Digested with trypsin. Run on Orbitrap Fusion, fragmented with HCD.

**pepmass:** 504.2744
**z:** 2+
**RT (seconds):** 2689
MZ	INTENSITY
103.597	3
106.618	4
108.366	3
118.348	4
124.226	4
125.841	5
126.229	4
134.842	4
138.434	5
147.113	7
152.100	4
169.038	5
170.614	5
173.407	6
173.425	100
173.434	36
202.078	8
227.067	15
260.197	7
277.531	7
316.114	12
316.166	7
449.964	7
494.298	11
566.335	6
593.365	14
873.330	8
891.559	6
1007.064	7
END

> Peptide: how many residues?
Number of residues: 9.

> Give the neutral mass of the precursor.
1006.534 Da, which is the difference m/z − 1.00728 multiplied by 2.

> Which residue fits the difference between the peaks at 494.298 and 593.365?
The difference is 99.067, which corresponds to valine (V), residue mass 99.068.

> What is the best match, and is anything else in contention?
(+42.01)-SDAVVSFIK
ID confidence: confident, 99%
Also possible: none found

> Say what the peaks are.
b2-H2O+ at 227.067, y5+ at 593.365, b3+ at 316.114, y4+ at 494.298, y2+ at 260.197, y1+ at 147.113

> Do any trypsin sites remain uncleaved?
None.

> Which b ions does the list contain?
b3.

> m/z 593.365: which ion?
Identity of m/z 593.365: y5+ - the last 5 residues (VSFIK), charge 1+.